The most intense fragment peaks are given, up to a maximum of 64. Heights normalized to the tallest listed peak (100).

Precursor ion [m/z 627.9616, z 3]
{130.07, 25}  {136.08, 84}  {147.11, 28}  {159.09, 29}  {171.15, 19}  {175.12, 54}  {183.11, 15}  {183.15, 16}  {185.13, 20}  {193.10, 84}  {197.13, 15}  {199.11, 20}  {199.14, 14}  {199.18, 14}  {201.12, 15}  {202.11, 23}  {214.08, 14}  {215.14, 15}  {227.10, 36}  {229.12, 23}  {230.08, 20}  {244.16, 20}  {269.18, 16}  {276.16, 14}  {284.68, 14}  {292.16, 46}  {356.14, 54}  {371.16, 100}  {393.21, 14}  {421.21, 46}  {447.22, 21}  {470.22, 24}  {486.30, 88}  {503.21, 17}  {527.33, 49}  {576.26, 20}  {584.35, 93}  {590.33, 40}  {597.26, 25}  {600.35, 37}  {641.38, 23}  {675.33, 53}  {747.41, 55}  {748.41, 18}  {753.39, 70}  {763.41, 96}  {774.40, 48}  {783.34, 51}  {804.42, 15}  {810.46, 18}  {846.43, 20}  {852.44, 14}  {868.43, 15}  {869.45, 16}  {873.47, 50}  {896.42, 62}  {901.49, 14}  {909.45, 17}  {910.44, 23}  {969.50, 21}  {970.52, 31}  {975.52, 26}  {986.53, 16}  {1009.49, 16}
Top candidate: (ac)-VNDVPEEFM(ox)YNPLTR
Estimated confidence: 0.90
Molecular formula: C83H124N20O28S
Theoretical neutral mass: 1880.8615 Da
Precursor mass error: +0.8 ppm
Matched intensity: 29%
Organism: Mus musculus
Order not shown by the fragments: V1-D3, V4-F8, P12-L13
Identified fragments: immonium Y at 136.08, y1 at 175.12, y2 at 276.16, y5-NH3(2+) at 292.16, int(PEE) at 356.14, b3 at 371.16, y7-NH3(2+) at 447.22, y4 at 486.30, y5 at 600.35, y6 at 763.41, y7 at 910.44

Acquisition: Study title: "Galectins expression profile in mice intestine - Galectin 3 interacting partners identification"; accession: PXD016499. This one is from Mus musculus. Sample details: strain: C57BL/6; material: jejunum enterocytes. The proteins underwent trypsin digestion. The fragments were produced by HCD.